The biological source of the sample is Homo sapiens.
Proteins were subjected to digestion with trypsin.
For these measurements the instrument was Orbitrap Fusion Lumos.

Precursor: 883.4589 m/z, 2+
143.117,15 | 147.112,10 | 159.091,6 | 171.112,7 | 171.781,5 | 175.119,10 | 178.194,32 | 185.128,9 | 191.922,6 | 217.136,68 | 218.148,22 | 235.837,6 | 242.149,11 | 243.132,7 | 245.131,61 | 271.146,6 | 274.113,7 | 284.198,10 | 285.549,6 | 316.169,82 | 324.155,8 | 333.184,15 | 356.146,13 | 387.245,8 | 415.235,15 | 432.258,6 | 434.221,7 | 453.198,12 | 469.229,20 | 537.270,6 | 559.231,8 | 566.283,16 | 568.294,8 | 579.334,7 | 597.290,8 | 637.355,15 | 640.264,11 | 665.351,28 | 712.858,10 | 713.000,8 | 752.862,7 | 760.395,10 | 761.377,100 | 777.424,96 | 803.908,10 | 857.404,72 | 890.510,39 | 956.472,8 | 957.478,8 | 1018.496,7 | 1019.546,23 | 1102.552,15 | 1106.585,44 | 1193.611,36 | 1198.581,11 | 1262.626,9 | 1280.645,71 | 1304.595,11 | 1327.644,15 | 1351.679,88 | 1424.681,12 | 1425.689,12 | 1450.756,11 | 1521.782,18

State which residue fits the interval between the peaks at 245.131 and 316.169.
Observed difference: 71.038. Matching residue: alanine (A). Residue mass: 71.037.

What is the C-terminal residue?
Arginine [R].

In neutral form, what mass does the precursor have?
Neutral mass: 1764.903 Da; formula: (m/z − 1.00728) × 2.

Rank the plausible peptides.
#1 MLAVASSSEIPTFVTGR, 99%

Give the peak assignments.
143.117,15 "AV-CO internal" | 147.112,10 "none" | 159.091,6 "none" | 171.112,7 "AV internal" | 171.781,5 "none" | 175.119,10 "y1" | 178.194,32 "none" | 185.128,9 "LA internal" | 191.922,6 "none" | 217.136,68 "a2" | 218.148,22 "none" | 235.837,6 "none" | 242.149,11 "AVA internal" | 243.132,7 "EI internal" | 245.131,61 "b2" | 271.146,6 "none" | 274.113,7 "none" | 284.198,10 "LAV internal" | 285.549,6 "none" | 316.169,82 "b3" | 324.155,8 "none" | 333.184,15 "y3" | 356.146,13 "none" | 387.245,8 "none" | 415.235,15 "b4" | 432.258,6 "y4" | 434.221,7 "none" | 453.198,12 "none" | 469.229,20 "none" | 537.270,6 "none" | 559.231,8 "none" | 566.283,16 "none" | 568.294,8 "none" | 579.334,7 "y5" | 597.290,8 "none" | 637.355,15 "none" | 640.264,11 "none" | 665.351,28 "none" | 712.858,10 "none" | 713.000,8 "none" | 752.862,7 "none" | 760.395,10 "y7-NH3" | 761.377,100 "none" | 777.424,96 "y7" | 803.908,10 "none" | 857.404,72 "none" | 890.510,39 "y8" | 956.472,8 "none" | 957.478,8 "none" | 1018.496,7 "none" | 1019.546,23 "y9" | 1102.552,15 "none" | 1106.585,44 "y10" | 1193.611,36 "y11" | 1198.581,11 "none" | 1262.626,9 "y12-H2O" | 1280.645,71 "y12" | 1304.595,11 "none" | 1327.644,15 "none" | 1351.679,88 "y13" | 1424.681,12 "none" | 1425.689,12 "none" | 1450.756,11 "y14" | 1521.782,18 "y15"
Probable co-eluting peptide: MLPPEELVPYYTDAK (2+), giving y1 147.112, y2 218.148, y4 434.221, y5 597.290, y7 857.404, y8 956.472, y11 1327.644